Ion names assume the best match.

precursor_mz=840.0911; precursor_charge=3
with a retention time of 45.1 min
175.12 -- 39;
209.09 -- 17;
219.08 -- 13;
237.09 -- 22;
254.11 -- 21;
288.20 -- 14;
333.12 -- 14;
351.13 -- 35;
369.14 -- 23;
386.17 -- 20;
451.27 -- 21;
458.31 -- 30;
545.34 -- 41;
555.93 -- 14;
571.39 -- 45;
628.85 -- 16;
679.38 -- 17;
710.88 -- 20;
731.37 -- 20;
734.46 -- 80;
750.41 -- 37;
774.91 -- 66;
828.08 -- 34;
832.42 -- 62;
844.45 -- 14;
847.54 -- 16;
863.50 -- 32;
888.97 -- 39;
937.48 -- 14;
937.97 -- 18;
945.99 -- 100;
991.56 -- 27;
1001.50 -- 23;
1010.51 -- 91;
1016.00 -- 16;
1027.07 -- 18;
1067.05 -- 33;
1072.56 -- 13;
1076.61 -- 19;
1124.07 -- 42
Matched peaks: 945.99 [y17++], 1010.51 [y18++], 774.91 [y14++], 832.42 [y15++], 1124.07 [y20++], 545.34 [y5], 175.12 [y1], 888.97 [y16++], 1067.05 [y19++], 369.14 [b3-NH3], 1001.50 [y18-H2O++], 254.11 [b2-H2O], 386.17 [b3], 710.88 [y13++], 937.97 [y17-NH3++ isotope], 937.48 [y17-NH3++]
Candidate peptides:
1) [Acetyl]-QTNLENLDQAFSVAERDLGVTR: fairly high, 90%
Modified residues: acetylation on the N-terminus; Chemical formula: C106H172N32O39; Calculated monoisotopic mass: 2517.2459 Da; Explained intensity: 53%; Bond coverage: 10 of 21; Protein match: Plectin (PLEC, Q15149); Position in protein: 350-371; Taxon: Homo sapiens; Precursor neutral mass: 2517.251 Da; Stretches of unproven order: Q1-T2, A10-D17, L18-T21

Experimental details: Source species: Homo sapiens. This study presents an algorithm to identify cross-linked peptides from mass spectra. It is tested on a data set of human calmodulin in complex with the actin-binding domain of plectin, cross-linked with DSS. Sample details: material: protein complex of calmodulin and plectin actin-binding domain; treatment: cross-linking with DSS (disuccinimidyl suberate); method: LC-MS/MS, Q Exactive. Protease for the digest: trypsin. Fragmentation was done with HCD.